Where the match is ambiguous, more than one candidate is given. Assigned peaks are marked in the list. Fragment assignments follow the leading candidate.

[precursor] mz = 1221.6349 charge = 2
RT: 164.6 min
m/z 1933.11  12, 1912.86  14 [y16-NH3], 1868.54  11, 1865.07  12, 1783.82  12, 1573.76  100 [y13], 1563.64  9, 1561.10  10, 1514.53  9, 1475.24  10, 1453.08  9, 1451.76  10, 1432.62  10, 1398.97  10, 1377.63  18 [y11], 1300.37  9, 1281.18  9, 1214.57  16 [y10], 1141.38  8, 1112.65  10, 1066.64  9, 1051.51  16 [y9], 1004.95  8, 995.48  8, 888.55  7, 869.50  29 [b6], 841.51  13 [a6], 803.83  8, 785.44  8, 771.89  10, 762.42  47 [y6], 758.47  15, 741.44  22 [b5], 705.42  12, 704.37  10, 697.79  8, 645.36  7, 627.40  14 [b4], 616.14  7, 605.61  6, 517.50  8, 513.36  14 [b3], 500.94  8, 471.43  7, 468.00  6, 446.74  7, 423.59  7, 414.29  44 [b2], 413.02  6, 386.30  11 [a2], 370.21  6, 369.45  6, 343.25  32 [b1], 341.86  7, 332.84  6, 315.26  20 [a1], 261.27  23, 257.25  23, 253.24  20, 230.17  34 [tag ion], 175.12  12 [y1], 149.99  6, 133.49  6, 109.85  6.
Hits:
#1 (+229.16)-LAVNNQPVYYSSDNVFNIR (confidence 0.99)
Chemical formula: C107[13C]4H169N28[15N]O33 | Monoisotopic mass: 2441.2542 Da | Precursor error: +0.4 ppm | Neutral mass: 2441.255 Da | Residues the ladder does not order: P7-V8, S11-D13, N14-I18

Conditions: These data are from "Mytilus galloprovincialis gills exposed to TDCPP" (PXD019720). The sample originates from Mytilus galloprovincialis. The sample: run type: fraction series; material: gills; mixed conditions: control, solvent control (acetone) and TDCPP 10 µg/L at 7 and 28 days; extract: high pH reversed-phase peptide fraction; fraction: fraction 6. Proteins were cut into peptides with trypsin. Instrument | LTQ Orbitrap Elite.